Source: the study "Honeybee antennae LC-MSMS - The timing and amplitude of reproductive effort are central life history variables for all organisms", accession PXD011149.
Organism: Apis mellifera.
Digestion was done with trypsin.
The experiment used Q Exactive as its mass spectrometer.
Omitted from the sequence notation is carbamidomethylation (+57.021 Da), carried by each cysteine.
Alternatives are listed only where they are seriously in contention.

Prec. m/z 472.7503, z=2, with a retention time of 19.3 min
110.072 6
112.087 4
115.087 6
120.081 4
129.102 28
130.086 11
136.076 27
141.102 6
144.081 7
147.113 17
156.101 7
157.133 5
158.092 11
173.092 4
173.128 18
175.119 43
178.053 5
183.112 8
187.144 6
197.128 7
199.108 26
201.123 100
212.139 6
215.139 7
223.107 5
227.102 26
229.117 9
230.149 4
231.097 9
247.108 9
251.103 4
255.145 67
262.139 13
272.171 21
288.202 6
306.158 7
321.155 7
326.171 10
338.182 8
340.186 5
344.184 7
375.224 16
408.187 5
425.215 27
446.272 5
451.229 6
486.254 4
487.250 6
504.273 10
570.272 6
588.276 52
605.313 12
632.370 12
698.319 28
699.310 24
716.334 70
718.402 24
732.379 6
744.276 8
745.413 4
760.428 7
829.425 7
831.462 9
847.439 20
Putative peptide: PELTELDK (99%)
Formula: C41H69N9O16 | Calculated monoisotopic mass: 943.4862 Da | Mass error: -0.2 ppm | Share of listed intensity explained: 24% | Protein match: Nascent polypeptide-associated complex subunit alpha isoform X1 (551157, A0A7M7IKX1) | Position in protein: 29-36 | Precursor neutral mass: 943.486 Da | Order not fixed by the main ion series: T4-E5
Ions assigned: 129.102 y1-H2O, 130.086 y1-NH3, 147.113 y1, 199.108 a2, 227.102 b2, 262.139 y2, 326.171 internal-ELT-H2O, 340.186 b3, 344.184 internal-ELT, 375.224 y3, 486.254 y4-H2O, 570.272 b5, 605.313 y5, 718.402 y6, 829.425 y7-H2O, 847.439 y7